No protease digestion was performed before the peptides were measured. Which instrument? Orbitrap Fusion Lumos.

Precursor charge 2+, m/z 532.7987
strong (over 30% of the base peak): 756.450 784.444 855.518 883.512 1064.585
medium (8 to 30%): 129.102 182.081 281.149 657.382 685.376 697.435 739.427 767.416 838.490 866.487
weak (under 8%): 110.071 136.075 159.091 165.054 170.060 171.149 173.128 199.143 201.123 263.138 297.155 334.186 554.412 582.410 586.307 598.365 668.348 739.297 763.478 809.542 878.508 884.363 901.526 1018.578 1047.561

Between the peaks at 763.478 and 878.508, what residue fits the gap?
For a gap of 115.030, the match is aspartate (D), with residue mass 115.027.

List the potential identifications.
- WDRKVVVY (99%)

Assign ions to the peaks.
imm Y	136.075
imm W	159.091
int(VV-CO)	171.149
y1	182.081
int(VV)	199.143
y2-H2O	263.138
y2	281.149
b5-H2O(2+)	334.186
b4	586.307
a5	657.382
b5-NH3	668.348
b5	685.376
a6	756.450
y6	763.478
b6-NH3	767.416
b6	784.444
a7	855.518
b7-NH3	866.487
y7	878.508
b7	883.512
parent	1064.585

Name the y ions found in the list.
y1, y2, y6 and y7.

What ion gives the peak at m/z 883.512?
Peak at m/z 883.512, assigned b7: the first 7 residues (WDRKVVV), charge 1+.